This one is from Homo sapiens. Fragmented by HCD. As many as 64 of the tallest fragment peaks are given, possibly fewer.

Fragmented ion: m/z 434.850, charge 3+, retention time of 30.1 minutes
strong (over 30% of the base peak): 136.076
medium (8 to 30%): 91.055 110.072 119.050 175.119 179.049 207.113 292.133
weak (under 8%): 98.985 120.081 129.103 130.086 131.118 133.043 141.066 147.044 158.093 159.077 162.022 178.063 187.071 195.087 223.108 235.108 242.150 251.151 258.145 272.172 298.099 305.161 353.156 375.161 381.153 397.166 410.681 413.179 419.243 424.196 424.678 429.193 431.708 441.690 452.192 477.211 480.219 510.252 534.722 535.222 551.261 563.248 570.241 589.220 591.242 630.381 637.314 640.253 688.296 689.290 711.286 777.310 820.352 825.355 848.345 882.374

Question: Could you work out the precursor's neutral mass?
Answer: M = (m/z − 1.00728) × 3 = 1301.528 Da.

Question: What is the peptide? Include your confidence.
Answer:
  YADAGHVC[+57.0215]HLC[+57.0215]: firm

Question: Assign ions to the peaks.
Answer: 110.07 [H immonium]; 133.04 [C(cam) immonium]; 136.08 [Y immonium]; 159.08 [int(AD-CO)]; 179.05 [y1]; 187.07 [int(AD)]; 195.09 [int(GH)]; 207.11 [a2]; 235.11 [b2]; 251.15 [int(HL)]; 292.13 [y2]; 298.10 [int(C[+57.0215]H)]; 381.15 [int(DAGH)]; 397.17 [int(HVC[+57.0215])]; 413.18 [y6++]; 429.19 [y3]; 441.69 [y7++]; 477.21 [y8++]; 510.25 [int(VC[+57.0215]HL)]; 534.72 [y9++]; 535.22 [y9++ M+1]; 570.24 [y10++]; 589.22 [y4]; 688.30 [y5]; 825.36 [y6]; 882.37 [y7]

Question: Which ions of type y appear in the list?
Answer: y1, y2, y3, y4, y5, y6, y7, y8, y9 and y10.

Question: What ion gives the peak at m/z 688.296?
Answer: m/z 688.296, ion y5, the last 5 residues (VCHLC), charge 1+.

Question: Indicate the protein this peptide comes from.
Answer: Epidermal growth factor receptor (EGFR, P00533), residues 610 to 620.